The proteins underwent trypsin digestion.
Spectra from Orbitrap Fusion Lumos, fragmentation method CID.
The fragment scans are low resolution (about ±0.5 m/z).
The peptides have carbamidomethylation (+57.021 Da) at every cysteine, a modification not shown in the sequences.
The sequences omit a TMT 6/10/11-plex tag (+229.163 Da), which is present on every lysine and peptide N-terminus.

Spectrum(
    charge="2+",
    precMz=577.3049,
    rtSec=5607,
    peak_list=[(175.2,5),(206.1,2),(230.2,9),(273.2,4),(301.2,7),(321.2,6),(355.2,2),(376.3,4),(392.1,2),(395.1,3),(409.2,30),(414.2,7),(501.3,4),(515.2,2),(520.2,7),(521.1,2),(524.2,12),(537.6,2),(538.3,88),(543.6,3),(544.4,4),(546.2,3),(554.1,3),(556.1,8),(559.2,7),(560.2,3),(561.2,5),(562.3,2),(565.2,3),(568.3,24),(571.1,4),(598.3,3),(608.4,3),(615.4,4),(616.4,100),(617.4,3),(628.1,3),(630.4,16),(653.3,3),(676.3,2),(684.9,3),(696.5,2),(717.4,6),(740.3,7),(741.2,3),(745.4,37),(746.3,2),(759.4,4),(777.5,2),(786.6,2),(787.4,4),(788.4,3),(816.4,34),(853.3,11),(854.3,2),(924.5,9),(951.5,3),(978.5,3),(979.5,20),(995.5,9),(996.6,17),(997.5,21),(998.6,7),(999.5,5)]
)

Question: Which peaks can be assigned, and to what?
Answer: 175.2 = y(1) | 409.2 = y(3) | 538.3 = y(4) | 653.3 = y(5) | 740.3 = y(6) | 853.3 = y(7) | 301.2 = b(1) | 414.2 = b(2) | 501.3 = b(3) | 616.4 = b(4) | 745.4 = b(5) | 816.4 = b(6) | 979.5 = b(7) | 321.2 = y(2)-NH3 | 392.1 = y(3)-NH3 | 520.2 = y(4)-H2O | 598.3 = b(4)-H2O | 273.2 = a(1) | 717.4 = a(5) | 951.5 = a(7) | 568.3 = precursor-H2O++ | 617.4 = b(4) M+1 | 741.2 = y(6) M+1 | 746.3 = b(5) M+1 | 854.3 = y(7) M+1

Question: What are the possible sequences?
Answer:
1) ALSDEAYR 99%

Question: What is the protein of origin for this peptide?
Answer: Unconventional myosin-Ib (Myo1b, Q05096), residues 86 to 93.

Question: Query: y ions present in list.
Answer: y1, y3, y4, y5, y6 and y7.